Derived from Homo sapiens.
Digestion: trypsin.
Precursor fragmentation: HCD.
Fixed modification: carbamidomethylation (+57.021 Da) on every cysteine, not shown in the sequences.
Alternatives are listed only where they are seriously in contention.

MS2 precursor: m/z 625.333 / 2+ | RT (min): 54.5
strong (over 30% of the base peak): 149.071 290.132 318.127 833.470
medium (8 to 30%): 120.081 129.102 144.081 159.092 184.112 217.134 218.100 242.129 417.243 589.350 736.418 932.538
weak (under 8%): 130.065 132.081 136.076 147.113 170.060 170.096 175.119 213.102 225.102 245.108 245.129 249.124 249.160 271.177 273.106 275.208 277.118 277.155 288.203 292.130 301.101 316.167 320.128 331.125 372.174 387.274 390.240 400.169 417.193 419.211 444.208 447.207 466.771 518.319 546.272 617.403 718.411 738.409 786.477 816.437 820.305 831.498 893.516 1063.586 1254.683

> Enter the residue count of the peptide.
Residues: 10.

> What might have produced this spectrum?
WMVPFAMVIR [very strong, 99%]

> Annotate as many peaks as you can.
175.12: y(1), 288.20: y(2), 387.27: y(3), 518.32: y(4), 589.35: y(5), 736.42: y(6), 833.47: y(7), 417.24: y(7)++, 932.54: y(8), 466.77: y(8)++, 1063.59: y(9), 318.13: b(2), 417.19: b(3), 271.18: y(2)-NH3, 816.44: y(7)-NH3, 290.13: a(2), 217.13: PF-CO internal, 245.13: PF internal, 316.17: PFA internal, 447.21: PFAM internal, 546.27: PFAMV internal, 120.08: imm(F), 159.09: imm(W)

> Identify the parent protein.
G1/S-specific cyclin-E1 (CCNE1, P24864), residues 330 to 339.

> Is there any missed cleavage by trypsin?
Zero missed sites.